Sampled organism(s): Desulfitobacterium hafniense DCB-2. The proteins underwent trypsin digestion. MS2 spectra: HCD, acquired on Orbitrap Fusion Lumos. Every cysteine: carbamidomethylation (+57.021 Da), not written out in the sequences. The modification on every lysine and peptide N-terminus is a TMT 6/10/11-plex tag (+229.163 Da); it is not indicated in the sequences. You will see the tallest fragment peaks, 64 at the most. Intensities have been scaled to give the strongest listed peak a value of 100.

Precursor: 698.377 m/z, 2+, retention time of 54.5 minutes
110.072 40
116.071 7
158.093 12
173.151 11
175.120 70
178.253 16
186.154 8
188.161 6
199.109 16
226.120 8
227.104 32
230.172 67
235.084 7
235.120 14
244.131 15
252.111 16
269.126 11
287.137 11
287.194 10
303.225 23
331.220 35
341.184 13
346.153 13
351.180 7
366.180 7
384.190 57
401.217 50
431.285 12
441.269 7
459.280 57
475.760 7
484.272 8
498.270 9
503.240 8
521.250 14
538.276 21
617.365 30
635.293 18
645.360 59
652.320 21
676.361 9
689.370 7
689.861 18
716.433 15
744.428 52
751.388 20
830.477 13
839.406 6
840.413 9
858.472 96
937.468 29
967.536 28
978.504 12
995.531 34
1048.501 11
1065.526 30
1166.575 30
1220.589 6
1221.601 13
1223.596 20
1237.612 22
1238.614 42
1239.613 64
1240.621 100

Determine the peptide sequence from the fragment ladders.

Given a precursor m/z of 698.377 and a charge of 2+, the neutral mass equals 1394.739 Da.

The y ladder begins at 19.018 (water plus a proton) and is read from the C-terminus:
y1 175.120: +156.102 = R
y3 401.217: +226.097 = possibly E + P
y4 538.276: +137.059 = H
y5 652.320: +114.044 = N
y6 751.388: +99.068 = V
y7 937.468: +186.080 = W
y8 1065.526: +128.058 = Q
Between the last y ion and the whole peptide (MH+): 330.22 = T with the terminal +229.16

Start at 1.007 (a proton) and follow the b series from the N-terminus:
b1 331.220: +330.213 = T with the terminal +229.16
b2 459.280: +128.060 = Q
b3 645.360: +186.080 = W
b4 744.428: +99.068 = V
b5 858.472: +114.044 = N
b6 995.531: +137.059 = H
Final b -> MH+ less water: 382.21 = an unassigned stretch

From these steps alone: TQWVNH[gap 226.097]R.

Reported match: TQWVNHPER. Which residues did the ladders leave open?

The gap of 226.097 is PE, calculated 226.095.
The peptide's calculated mass is 1394.726 Da.

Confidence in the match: confident, 99%
Peaks accounted for:
ion	m/z
imm. H	110.072
y1-NH3	158.093
y1	175.120
int. PE-CO	199.109
int. PE	227.104
intact tag	230.172
int. HP	235.120
int. NH	252.111
y2-NH3	287.137
a1	303.225
b1	331.220
int. VNH	351.180
y3-NH3	384.190
y3	401.217
a2	431.285
b2-H2O	441.269
b2	459.280
b6(2+)	498.270
y4-NH3	521.250
y4	538.276
a3	617.365
y5-NH3	635.293
b3	645.360
y5	652.320
parent-H2O(2+)	689.370
parent-NH3(2+)	689.861
a4	716.433
b4	744.428
y6	751.388
a5	830.477
b5	858.472
y7	937.468
a6	967.536
b6-NH3	978.504
b6	995.531
y8-NH3	1048.501
y8	1065.526